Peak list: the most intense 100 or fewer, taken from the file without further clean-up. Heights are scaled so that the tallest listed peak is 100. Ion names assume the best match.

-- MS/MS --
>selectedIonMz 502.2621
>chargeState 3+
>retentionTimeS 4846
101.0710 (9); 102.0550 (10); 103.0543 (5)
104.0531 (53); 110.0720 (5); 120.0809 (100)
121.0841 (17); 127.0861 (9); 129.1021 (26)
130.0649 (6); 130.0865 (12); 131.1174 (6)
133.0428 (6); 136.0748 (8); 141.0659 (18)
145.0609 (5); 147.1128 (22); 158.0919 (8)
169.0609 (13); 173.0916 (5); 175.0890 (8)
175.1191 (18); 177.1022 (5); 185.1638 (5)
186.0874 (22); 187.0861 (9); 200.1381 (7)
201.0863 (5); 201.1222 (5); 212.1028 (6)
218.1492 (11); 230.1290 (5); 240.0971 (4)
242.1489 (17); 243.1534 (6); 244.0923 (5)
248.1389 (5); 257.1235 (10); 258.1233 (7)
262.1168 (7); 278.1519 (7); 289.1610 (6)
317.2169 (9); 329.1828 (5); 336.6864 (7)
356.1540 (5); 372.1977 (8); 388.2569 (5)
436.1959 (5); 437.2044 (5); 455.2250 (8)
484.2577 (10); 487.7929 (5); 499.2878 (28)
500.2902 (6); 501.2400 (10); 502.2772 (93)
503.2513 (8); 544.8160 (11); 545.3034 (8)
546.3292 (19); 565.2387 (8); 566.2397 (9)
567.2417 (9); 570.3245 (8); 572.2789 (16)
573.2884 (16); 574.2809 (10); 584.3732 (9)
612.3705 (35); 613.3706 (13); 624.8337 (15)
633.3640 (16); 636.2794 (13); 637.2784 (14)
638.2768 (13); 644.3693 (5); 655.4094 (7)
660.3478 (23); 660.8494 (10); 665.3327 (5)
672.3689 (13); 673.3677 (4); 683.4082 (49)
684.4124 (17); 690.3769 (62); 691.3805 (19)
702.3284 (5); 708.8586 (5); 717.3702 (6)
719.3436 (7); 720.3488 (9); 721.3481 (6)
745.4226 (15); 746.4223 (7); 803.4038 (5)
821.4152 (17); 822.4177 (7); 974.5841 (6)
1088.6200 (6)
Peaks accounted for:
m/z 147.1128: y1 +K
m/z 278.1519: y2 +M
m/z 974.5841: y8
m/z 487.7929: y8^2+
m/z 1088.6200: y9 +N
m/z 544.8160: y9^2+
m/z 624.8337: y10^2+ +C(cam)
m/z 660.3478: y11^2+ +A
m/z 717.3702: y12^2+ +N
m/z 186.0874: b2 +AN
m/z 257.1235: b3 +A
m/z 129.1021: y1-18
m/z 130.0865: y1-17
m/z 708.8586: y12-17^2+
m/z 169.0609: b2-17
m/z 240.0971: b3-17
m/z 158.0919: a2
m/z 101.0710: Imm-Q
m/z 104.0531: Imm-M
m/z 133.0428: Imm-C(cam)
m/z 660.8494: y11^2+ M+1
Candidate sequences:
  ANAC(cam)NSVIRQLMK | 0.99
Mods: carbamidomethylation on C4
Formula: C61H109N21O19S2
Theoretical neutral mass: 1503.7650 Da
Error: -0.4 ppm
Matched intensity: 22%
Bond coverage: 7 of 12
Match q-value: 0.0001
Source protein: Sarcoplasmic/endoplasmic reticulum calcium ATPase 1 (Atp2a1, Q8R429)
Position in protein: 468-480
Precursor neutral mass: 1503.764 Da
Residues whose order the peaks leave open: S6-L11
Probably mixed in: KAEIGIAMGSGTAVAK [z=3] - b2 200.1381, y2 218.1492, y3 317.2169, b3 329.1828, y4 388.2569, b5 499.2878, b6 612.3705, b7 683.4082, y8 690.3769, y9 821.4152

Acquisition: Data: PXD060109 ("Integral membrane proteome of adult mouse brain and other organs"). organism=Mus musculus. Recorded for this sample: genotype: wild type; material: skeletal muscle; extract: integral membrane fraction (carbonate-extracted); time: adult. Protein digestion was performed with trypsin.